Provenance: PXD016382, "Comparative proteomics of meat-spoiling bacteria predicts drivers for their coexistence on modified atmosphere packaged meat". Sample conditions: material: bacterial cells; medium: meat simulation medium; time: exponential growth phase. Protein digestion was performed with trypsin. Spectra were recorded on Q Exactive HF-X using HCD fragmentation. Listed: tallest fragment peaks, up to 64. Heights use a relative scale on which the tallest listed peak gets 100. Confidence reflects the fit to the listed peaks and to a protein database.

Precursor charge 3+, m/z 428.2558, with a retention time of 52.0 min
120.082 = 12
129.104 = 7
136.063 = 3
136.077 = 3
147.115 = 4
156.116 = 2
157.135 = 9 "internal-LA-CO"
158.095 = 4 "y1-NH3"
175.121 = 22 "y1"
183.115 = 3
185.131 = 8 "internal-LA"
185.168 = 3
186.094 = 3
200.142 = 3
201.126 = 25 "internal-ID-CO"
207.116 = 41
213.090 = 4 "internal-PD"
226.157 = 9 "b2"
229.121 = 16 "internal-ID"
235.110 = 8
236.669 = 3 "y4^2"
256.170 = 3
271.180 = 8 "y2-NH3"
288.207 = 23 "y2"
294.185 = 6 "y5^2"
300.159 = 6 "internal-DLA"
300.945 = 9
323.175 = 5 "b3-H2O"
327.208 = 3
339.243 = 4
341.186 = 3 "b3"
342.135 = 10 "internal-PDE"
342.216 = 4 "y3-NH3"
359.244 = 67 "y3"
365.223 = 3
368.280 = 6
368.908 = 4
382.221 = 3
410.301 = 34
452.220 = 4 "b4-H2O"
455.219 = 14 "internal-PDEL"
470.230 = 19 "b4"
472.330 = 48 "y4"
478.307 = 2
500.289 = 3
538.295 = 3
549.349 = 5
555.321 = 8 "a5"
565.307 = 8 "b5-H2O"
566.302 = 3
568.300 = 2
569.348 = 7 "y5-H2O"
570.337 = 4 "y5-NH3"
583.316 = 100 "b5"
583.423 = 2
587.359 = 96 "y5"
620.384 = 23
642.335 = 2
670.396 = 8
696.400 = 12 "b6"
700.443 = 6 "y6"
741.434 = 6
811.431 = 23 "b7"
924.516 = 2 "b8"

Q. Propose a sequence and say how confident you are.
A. KPDELIDLALR
Confidence: very high

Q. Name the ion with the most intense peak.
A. What appears at m/z 583.316 is b5, namely the first 5 residues (KPDEL), charge 1+.

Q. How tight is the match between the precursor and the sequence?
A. Error in ppm: +12.7 (calculated m/z 428.2504).